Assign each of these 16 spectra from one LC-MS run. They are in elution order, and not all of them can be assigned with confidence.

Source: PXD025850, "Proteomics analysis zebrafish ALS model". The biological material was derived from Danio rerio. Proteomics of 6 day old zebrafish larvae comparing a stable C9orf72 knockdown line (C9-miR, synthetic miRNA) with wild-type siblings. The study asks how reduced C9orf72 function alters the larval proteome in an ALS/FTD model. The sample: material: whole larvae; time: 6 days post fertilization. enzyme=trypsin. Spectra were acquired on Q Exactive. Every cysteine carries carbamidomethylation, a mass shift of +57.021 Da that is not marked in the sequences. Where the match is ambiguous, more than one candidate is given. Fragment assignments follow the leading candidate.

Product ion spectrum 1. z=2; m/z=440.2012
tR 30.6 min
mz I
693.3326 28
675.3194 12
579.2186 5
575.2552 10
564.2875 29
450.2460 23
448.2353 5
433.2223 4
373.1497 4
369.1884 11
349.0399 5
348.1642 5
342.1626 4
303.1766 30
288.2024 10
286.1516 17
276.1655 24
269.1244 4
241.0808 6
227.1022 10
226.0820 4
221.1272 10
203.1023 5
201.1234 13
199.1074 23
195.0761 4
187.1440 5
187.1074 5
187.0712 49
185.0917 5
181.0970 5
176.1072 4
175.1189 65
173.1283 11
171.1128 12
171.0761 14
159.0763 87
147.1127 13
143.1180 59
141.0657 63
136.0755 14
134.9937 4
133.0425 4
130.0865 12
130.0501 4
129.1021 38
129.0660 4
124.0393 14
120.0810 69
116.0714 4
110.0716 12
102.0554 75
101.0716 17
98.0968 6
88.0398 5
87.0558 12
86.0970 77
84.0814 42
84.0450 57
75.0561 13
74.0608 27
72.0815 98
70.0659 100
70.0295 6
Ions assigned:
mz,ion
159.08,a2
102.06,imm(E)
120.08,imm(F)
175.12,y1
84.05,imm(E-H2O)
187.07,b2
303.18,y2
564.29,y4
693.33,y5
450.25,y3
286.15,y2-NH3
101.07,imm(Q)
675.32,y5-H2O
87.06,imm(N)
433.22,y3-NH3
Match: GEENFQR, probability 0.85
Elemental formula: C36H54N12O14; Monoisotopic mass: 878.3882 Da; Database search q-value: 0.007

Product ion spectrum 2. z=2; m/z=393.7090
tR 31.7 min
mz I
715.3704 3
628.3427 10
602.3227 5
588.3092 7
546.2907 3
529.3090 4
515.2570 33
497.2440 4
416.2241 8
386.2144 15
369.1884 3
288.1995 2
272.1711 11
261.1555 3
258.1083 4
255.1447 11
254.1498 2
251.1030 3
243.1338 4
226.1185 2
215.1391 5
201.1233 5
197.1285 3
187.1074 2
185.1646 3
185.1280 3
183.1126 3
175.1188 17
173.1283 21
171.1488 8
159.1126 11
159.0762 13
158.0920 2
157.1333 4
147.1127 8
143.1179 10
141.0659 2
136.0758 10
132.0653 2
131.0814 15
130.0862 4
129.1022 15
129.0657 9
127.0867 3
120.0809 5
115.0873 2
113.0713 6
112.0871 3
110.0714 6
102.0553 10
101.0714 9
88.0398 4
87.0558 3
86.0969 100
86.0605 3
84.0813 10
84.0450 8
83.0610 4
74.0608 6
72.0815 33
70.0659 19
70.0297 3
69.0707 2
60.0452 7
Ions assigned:
mz,ion
86.10,imm(L/I)
515.26,y4
173.13,int SI-CO
70.07,imm(P)
175.12,y1
386.21,y3
131.08,a2
159.08,b2
255.14,y2-NH3
272.17,y2
102.06,imm(E)
628.34,y5
84.05,imm(E-H2O)
60.05,imm(S)
201.12,int SI
215.14,int IE-CO
497.24,y4-H2O
243.13,int IE
183.11,int SI-H2O
87.06,imm(N)
369.19,y3-NH3
112.09,imm(R-NH3)
715.37,y6
254.15,b3-H2O
141.07,b2-H2O
158.09,y1-NH3
Match: ASIENPR, probability 0.98
Elemental formula: C32H55N11O12; Monoisotopic mass: 785.4032 Da; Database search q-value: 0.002

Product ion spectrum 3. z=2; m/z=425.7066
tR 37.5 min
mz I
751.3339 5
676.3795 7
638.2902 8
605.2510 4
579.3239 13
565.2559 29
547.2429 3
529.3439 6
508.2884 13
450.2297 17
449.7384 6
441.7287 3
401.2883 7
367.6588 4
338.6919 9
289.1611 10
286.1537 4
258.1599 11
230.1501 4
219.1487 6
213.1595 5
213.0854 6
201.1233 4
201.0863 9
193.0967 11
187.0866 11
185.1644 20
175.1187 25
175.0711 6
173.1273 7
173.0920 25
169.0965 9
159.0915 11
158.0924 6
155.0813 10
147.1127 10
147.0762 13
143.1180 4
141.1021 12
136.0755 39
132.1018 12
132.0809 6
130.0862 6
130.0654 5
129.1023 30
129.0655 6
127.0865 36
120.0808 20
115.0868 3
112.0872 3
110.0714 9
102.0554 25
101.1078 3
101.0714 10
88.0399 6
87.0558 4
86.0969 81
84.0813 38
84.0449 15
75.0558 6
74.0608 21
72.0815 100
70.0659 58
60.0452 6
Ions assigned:
mz,ion
72.08,imm(V)
565.26,y5
175.12,y1
74.06,imm(T)
450.23,y4
258.16,a2
159.09,imm(W)
60.05,imm(S)
88.04,imm(D)
158.09,y1-NH3
751.33,y6
367.66,y6-NH3++
286.15,b2
547.24,y5-H2O
112.09,imm(R-NH3)
Match: VWDTSSR, probability 0.70

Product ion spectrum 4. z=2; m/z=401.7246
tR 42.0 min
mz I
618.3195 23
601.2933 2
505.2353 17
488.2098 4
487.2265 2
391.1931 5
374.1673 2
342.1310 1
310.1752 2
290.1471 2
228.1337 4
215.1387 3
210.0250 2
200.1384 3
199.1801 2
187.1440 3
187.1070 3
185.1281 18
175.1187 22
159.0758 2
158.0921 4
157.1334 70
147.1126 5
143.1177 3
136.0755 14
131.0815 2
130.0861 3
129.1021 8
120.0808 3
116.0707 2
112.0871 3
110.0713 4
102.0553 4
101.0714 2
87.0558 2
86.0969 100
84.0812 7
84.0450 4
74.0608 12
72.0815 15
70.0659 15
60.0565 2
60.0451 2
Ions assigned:
mz,ion
86.10,imm(L/I)
157.13,a2
618.32,y5
175.12,y1
185.13,b2
505.24,y4
74.06,imm(T)
391.19,y3
488.21,y4-NH3
228.13,int LN
158.09,y1-NH3
112.09,imm(R-NH3)
200.14,int LN-CO
374.17,y3-NH3
290.15,y2
601.29,y5-NH3
487.23,y4-H2O
87.06,imm(N)
Match: AILNTDR, probability 0.90
Elemental formula: C33H59N11O12; Monoisotopic mass: 801.4345 Da; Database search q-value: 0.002

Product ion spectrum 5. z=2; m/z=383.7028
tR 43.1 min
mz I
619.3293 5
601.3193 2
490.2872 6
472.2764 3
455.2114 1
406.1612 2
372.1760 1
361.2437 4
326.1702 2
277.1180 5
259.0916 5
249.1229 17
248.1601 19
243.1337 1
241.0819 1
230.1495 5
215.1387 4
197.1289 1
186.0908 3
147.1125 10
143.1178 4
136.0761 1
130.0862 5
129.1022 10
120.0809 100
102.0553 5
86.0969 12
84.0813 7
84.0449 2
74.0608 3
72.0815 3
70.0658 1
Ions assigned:
mz,ion
248.16,y2
129.10,y1-H2O
147.11,y1
84.08,imm(K-NH3)
230.15,b2
130.09,y1-NH3
74.06,imm(T)
Match: KTSDSTK, probability 0.45

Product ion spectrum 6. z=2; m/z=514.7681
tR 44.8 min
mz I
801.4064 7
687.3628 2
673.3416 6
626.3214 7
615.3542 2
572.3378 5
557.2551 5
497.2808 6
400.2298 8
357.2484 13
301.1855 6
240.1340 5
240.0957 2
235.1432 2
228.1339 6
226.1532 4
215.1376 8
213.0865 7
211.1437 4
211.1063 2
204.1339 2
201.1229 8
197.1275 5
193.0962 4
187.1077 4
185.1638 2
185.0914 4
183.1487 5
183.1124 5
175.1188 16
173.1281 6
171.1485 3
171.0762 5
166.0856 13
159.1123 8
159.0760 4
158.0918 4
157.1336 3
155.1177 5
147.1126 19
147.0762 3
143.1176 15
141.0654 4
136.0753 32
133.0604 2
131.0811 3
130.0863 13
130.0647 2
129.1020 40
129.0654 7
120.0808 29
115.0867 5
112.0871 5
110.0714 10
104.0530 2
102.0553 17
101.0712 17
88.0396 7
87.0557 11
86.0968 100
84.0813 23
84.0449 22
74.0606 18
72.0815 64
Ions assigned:
mz,ion
86.10,imm(L/I)
72.08,imm(V)
84.04,imm(Q-NH3)
101.07,a2
175.12,y1
400.23,y3
801.41,y6
129.07,b2
673.34,y5
228.13,b3
112.09,imm(R-NH3)
158.09,y1-NH3
Match: AGVQCIPQR, probability 0.55

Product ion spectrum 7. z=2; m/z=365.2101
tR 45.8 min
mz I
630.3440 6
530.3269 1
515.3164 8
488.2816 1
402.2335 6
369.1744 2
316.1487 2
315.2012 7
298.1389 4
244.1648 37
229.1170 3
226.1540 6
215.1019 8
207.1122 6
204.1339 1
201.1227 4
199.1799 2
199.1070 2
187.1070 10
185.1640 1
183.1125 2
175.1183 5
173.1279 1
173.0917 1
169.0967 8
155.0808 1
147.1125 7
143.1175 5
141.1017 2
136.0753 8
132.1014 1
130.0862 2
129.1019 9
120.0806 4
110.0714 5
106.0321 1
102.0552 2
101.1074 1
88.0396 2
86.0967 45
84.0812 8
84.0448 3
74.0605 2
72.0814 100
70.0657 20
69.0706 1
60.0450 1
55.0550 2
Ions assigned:
mz,ion
72.08,imm(V)
86.10,imm(L/I)
244.16,y2
70.07,imm(P)
187.11,a2
129.10,y1-H2O
84.08,imm(K-NH3)
169.10,int AP
515.32,y5
215.10,b2
147.11,y1
315.20,y3
402.23,y4
226.15,y2-H2O
630.34,y6
201.12,int LS
298.14,int DLS-H2O
229.12,int DL
130.09,y1-NH3
316.15,int DLS
88.04,imm(D)
141.10,int AP-CO
183.11,int LS-H2O
173.13,int LS-CO
60.05,imm(S)
101.11,imm(K)
Match: VDLSAPK, probability 0.85; else VDISAPK, probability 0.10
Mass alone cannot separate the I and L versions.
Elemental formula: C32H56N8O11; Monoisotopic mass: 728.4069 Da; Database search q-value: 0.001

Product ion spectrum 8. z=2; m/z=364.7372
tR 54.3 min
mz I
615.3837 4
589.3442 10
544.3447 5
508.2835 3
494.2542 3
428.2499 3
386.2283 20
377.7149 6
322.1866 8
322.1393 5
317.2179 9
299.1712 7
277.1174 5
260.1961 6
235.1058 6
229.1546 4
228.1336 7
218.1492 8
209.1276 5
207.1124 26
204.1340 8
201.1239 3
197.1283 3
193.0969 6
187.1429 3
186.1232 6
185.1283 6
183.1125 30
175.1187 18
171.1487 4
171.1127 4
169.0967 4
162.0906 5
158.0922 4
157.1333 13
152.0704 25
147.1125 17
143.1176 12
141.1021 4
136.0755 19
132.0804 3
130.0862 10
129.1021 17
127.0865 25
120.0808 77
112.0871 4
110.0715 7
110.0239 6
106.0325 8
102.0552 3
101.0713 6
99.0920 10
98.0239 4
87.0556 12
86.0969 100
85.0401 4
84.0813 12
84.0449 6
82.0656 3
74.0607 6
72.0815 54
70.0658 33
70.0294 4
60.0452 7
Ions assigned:
mz,ion
86.10,imm(L/I)
72.08,imm(V)
129.10,y1-H2O
147.11,y1
157.13,a2
84.08,imm(K-NH3)
130.09,y1-NH3
317.22,y3
204.13,y2
299.17,int AVQ
185.13,b2
101.07,imm(Q)
84.04,imm(Q-NH3)
186.12,y2-H2O
544.34,y5
615.38,y6
428.25,y4-NH3
Match: LAVQIGK, probability 0.75

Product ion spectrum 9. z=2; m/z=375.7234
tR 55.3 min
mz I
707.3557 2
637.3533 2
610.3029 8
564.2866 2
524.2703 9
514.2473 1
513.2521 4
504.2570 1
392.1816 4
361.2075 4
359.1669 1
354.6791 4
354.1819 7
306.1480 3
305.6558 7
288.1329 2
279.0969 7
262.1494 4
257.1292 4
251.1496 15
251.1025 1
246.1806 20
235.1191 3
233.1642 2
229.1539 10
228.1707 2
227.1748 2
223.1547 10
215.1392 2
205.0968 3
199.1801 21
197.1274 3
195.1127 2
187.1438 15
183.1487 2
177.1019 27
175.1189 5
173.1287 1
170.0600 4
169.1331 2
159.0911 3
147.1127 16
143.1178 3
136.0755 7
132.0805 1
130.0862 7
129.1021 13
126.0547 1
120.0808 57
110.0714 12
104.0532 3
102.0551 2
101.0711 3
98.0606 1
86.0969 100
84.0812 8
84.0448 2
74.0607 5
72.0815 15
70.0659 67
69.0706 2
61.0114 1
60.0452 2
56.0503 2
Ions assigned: none made
Match: not identified

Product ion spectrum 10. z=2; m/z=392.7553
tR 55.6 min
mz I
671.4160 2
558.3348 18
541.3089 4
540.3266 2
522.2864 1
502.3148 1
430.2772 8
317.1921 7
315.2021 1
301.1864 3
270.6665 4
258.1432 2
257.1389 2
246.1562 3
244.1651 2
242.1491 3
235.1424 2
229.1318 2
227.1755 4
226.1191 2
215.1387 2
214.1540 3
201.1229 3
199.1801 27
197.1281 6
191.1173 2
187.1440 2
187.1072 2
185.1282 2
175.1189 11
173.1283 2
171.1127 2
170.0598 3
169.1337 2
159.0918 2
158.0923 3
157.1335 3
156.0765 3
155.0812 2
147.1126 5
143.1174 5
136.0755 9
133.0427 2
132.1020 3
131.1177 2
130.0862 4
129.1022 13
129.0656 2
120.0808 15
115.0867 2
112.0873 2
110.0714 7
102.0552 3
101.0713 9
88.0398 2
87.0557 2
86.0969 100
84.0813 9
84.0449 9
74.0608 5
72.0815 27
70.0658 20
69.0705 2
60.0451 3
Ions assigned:
mz,ion
86.10,imm(L/I)
199.18,a2
558.33,y5
175.12,y1
84.04,imm(Q-NH3)
101.07,imm(Q)
430.28,y4
317.19,y3
227.18,b2
541.31,y5-NH3
214.15,int IQ-CO
157.13,int IA-CO
242.15,int IQ
246.16,y2
158.09,y1-NH3
229.13,y2-NH3
185.13,int IA
671.42,y6
112.09,imm(R-NH3)
Match: LIQIAAR, probability 0.95
Elemental formula: C35H65N11O9; Monoisotopic mass: 783.4967 Da; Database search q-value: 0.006

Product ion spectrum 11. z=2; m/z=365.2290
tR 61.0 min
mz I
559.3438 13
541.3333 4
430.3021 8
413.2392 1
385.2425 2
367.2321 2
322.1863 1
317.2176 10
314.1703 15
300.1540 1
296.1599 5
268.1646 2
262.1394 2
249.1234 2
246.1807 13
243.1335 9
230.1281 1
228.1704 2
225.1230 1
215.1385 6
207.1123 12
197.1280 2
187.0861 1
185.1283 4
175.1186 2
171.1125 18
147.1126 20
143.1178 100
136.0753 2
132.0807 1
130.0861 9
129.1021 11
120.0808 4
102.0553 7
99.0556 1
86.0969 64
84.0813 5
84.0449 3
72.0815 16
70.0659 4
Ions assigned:
mz,ion
143.12,a2
86.10,imm(L/I)
147.11,y1
171.11,b2
72.08,imm(V)
314.17,int ELA
246.18,y2
559.34,y5
129.10,y1-H2O
317.22,y3
243.13,int LE
130.09,y1-NH3
430.30,y4
102.06,imm(E)
215.14,int LE-CO
84.08,imm(K-NH3)
296.16,int ELA-H2O
541.33,y5-H2O
185.13,int LA
84.04,imm(E-H2O)
385.24,a4
228.17,y2-H2O
413.24,b4
300.15,b3
225.12,int LE-H2O
Match: GLELAVK, probability 0.80

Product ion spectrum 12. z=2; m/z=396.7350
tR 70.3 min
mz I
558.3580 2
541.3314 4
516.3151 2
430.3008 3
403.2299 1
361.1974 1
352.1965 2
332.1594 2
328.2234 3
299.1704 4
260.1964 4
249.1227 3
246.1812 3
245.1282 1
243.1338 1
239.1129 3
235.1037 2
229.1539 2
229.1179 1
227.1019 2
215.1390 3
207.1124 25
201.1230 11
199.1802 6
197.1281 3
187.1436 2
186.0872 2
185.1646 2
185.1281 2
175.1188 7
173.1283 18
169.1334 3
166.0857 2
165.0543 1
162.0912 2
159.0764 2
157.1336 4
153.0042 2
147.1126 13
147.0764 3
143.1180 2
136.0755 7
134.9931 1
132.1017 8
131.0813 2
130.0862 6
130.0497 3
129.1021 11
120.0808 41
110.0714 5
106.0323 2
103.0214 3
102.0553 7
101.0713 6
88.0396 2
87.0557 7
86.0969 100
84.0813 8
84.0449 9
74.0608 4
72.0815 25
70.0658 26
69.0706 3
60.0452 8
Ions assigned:
mz,ion
86.10,imm(L/I)
120.08,imm(F)
207.11,a2
147.11,y1
129.10,y1-H2O
84.04,imm(Q-NH3)
84.08,imm(K-NH3)
60.05,a1
130.09,y1-NH3
101.07,imm(Q)
260.20,y2
299.17,int QGL
541.33,y5-NH3
430.30,y4
558.36,y5
235.10,b2
186.09,int QG
Match: SFQGLLK, probability 0.50

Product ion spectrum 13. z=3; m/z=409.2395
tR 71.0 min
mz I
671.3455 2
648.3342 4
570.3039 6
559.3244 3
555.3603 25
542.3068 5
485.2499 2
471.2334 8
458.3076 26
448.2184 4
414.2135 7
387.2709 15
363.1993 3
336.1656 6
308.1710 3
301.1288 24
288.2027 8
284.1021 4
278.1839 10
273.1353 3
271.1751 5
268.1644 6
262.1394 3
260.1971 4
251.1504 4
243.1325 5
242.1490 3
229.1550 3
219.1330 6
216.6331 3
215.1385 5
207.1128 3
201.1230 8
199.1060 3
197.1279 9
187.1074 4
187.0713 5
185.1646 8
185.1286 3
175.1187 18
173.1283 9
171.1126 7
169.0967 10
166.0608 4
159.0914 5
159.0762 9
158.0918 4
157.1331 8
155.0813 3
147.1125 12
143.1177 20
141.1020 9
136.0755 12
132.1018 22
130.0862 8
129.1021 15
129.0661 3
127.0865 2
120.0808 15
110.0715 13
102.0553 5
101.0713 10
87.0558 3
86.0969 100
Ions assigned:
mz,ion
86.10,imm(L/I)
458.31,y4
555.36,y5
175.12,y1
278.18,y5++
288.20,y2
268.16,int PLG
570.30,b4
271.18,y2-NH3
158.09,y1-NH3
87.06,imm(N)
Match: (ac)-RRTNTPLGLR, probability 0.40

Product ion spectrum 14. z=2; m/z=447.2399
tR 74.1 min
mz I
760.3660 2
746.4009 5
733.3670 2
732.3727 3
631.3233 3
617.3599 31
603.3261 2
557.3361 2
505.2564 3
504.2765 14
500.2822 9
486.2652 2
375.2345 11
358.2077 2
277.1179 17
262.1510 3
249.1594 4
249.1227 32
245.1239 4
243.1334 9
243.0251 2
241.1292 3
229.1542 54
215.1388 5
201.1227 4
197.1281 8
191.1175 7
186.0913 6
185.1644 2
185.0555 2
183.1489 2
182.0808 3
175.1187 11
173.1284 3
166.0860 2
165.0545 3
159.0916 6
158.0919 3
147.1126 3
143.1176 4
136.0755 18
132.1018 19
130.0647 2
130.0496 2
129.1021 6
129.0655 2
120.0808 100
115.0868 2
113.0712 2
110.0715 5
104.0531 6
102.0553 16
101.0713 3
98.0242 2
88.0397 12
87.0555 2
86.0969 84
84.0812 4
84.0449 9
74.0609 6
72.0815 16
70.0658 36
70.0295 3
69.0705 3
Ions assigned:
mz,ion
120.08,imm(F)
86.10,imm(L/I)
249.12,a2
617.36,y5
277.12,b2
102.06,imm(E)
504.28,y4
175.12,y1
375.23,y3
84.04,imm(E-H2O)
243.13,int EI
215.14,int EI-CO
746.40,y6
245.12,y2-NH3
201.12,int LS
262.15,y2
158.09,y1-NH3
173.13,int LS-CO
486.27,y4-H2O
358.21,y3-NH3
Match: FEIELSR, probability 0.95
Elemental formula: C40H64N10O13; Monoisotopic mass: 892.4654 Da; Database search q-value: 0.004

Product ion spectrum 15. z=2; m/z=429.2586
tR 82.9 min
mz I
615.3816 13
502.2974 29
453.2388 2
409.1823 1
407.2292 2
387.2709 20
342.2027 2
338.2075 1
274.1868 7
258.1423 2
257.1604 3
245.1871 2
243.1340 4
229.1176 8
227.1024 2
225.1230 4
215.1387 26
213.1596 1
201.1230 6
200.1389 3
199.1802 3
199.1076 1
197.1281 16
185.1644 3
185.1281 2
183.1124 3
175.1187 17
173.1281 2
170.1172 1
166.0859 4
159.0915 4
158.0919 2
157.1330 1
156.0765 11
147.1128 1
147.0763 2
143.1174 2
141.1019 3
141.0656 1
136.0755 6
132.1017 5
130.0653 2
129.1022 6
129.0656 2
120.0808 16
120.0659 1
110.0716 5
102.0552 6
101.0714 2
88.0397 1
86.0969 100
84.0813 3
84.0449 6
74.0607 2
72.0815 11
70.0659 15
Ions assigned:
mz,ion
86.10,imm(L/I)
502.30,y4
215.14,a2
387.27,y3
175.12,y1
615.38,y5
72.08,imm(V)
229.12,int LD
274.19,y2
201.12,int LD-CO
84.04,imm(E-H2O)
102.06,a1
243.13,b2
225.12,b2-H2O
257.16,y2-NH3
185.16,int LV-CO
342.20,int LLD
158.09,y1-NH3
453.24,b4-H2O
338.21,b3-H2O
213.16,int LV
88.04,imm(D)
Match: ELLDLVR, probability 0.90
Elemental formula: C38H68N10O12; Monoisotopic mass: 856.5018 Da; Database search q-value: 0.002

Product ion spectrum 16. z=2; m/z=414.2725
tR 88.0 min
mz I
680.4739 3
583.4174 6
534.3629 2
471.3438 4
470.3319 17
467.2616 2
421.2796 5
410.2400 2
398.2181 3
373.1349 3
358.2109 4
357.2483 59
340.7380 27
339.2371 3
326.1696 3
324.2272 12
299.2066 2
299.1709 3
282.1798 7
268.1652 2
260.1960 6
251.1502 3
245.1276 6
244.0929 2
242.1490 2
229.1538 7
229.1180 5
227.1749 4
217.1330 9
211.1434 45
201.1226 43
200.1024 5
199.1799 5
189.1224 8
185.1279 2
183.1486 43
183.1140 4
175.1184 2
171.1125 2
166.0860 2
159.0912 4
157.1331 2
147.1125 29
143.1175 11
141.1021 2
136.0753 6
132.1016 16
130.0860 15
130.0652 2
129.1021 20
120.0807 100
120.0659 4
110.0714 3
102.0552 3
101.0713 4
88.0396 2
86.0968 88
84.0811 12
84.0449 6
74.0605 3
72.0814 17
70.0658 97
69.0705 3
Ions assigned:
mz,ion
120.08,imm(F)
70.07,imm(P)
86.10,imm(L/I)
357.25,y3
211.14,int PI
183.15,int PI-CO
147.11,y1
340.74,y6++
129.10,y1-H2O
470.33,y4
130.09,y1-NH3
324.23,int PII
84.08,imm(K-NH3)
217.13,a2
583.42,y5
260.20,y2
245.13,b2
421.28,int PIIP
199.18,int II-CO
358.21,b3
227.17,int II
339.24,y3-H2O
680.47,y6
534.36,int PIIPL
Match: FPIIPLK, probability 0.95
Elemental formula: C43H70N8O8; Monoisotopic mass: 826.5317 Da; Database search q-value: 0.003